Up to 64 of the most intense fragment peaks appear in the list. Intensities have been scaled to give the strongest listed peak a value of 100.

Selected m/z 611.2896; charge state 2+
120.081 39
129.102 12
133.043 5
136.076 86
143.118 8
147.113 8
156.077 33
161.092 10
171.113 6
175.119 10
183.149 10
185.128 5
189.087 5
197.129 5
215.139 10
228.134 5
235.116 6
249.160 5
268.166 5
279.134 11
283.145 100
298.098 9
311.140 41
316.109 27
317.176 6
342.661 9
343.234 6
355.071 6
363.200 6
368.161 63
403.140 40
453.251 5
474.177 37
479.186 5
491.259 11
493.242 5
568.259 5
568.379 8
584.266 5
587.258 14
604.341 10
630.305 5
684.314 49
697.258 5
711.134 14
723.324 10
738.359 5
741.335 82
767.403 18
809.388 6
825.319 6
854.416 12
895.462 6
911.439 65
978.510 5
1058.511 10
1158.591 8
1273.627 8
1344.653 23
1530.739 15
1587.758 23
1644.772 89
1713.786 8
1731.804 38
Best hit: YFGLGPLASC(+57.02)H
ID confidence: very high
Mods: carbamidomethylation on C10
Error: -0.1 ppm
Share of listed intensity explained: 63%
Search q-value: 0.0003
Source protein: Uncharacterized protein (g.14412, A0A1B6EI83)
Protein positions: 74-84
Measured neutral mass: 1220.565 Da
Termini: one end was not made by the enzyme
Identified fragments: 120.081 [imm F] | 133.043 [imm C(cam)] | 136.076 [imm Y] | 143.118 [internal GL-28] | 156.077 [y1] | 171.113 [internal GL] | 185.128 [internal LA] | 228.134 [internal GLG] | 268.166 [internal LGP] | 283.145 [a2] | 298.098 [y2-18] | 311.140 [b2] | 316.109 [y2] | 342.661 [y6^2] | 368.161 [b3] | 403.140 [y3] | 474.177 [y4] | 587.258 [y5] | 684.314 [y6] | 723.324 [y7-18] | 741.335 [y7] | 854.416 [y8] | 911.439 [y9] | 1058.511 [y10]

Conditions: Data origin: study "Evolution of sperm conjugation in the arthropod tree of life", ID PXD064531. Recorded for this sample: organism: Cuerna striata; material: spermatostyles (pooled from several males); extract: SDS-PAGE gel slice, in-gel tryptic digest; fraction: gel slice 4. For digestion, trypsin was used. Instrument used: Orbitrap Fusion Lumos.